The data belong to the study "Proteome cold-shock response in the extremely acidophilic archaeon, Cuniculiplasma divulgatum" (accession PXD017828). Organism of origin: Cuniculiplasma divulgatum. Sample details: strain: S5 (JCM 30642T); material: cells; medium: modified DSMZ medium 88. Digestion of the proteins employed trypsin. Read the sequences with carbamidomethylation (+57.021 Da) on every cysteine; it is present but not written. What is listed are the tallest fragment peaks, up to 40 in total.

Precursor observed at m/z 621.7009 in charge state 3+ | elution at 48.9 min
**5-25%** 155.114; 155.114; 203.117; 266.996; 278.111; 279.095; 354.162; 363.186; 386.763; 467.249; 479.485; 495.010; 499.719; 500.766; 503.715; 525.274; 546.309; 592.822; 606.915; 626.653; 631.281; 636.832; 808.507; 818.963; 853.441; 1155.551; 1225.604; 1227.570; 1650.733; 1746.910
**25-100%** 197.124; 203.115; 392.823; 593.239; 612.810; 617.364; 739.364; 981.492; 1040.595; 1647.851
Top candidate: LIVGCGVVEKPPRPLTK (60%); else other (40%)
Explained peaks: y15³⁺ = 546.309, y7 = 808.507, y15²⁺ = 818.963